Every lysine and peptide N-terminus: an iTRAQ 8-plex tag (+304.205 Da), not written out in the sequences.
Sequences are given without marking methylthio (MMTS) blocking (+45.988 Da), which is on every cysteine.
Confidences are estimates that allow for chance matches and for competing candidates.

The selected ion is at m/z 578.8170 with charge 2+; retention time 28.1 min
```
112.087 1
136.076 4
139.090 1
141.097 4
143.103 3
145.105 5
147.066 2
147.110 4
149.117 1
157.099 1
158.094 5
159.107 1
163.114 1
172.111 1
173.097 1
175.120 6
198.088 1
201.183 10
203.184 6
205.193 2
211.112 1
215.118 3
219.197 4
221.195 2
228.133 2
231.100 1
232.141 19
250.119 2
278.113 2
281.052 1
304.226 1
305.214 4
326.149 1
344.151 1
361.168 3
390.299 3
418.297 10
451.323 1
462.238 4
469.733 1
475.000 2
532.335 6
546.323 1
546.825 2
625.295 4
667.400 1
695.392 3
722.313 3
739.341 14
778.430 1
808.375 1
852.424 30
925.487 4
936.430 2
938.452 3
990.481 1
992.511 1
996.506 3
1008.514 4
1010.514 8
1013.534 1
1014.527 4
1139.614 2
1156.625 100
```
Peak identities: 175.120 (y1+); 232.141 (y2+); 462.238 (y4+); 625.295 (y5+); 739.341 (y6+); 418.297 (b1+); 532.335 (b2+); 695.392 (b3+); 925.487 (b5+); 158.094 (y1-NH3+); 215.118 (y2-NH3+); 344.151 (y3-NH3+); 722.313 (y6-NH3+); 361.168 (y6-H2O++); 778.430 (b4-H2O+); 390.299 (a1+); 667.400 (a3+); 1156.625 (precursor+); 112.087 (R-NH3 immonium); 136.076 (Y immonium); 305.214 (whole tag)
Proposed sequence: INYTEGR
Match confidence: near certain
Monoisotopic mass: 1155.6191 Da
Precursor error: +0.3 ppm
Bond coverage: 5 of 6
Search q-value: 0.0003
Measured neutral mass: 1155.619 Da

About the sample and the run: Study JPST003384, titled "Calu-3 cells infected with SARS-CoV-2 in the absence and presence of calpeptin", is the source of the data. Organism: Homo sapiens. The study examines how the proteome of the human lung adenocarcinoma cell line Calu-3 changes on SARS-CoV-2 infection. Infection was done with and without calpeptin, a cysteine protease inhibitor that acts on the viral protease Mpro and on host cathepsin L and calpain. Each sample was fractionated, apparently by cation exchange, and the fractions were analysed by LC-MS/MS. Cell lysate proteins digested and fractionated (apparently cation exchange, CEX fractions); 85 min LC gradient on a TripleTOF 5600. Recorded for this sample: strain: Calu-3; material: cells. Cleavage enzyme: trypsin. Acquisition instrument: TripleTOF 5600.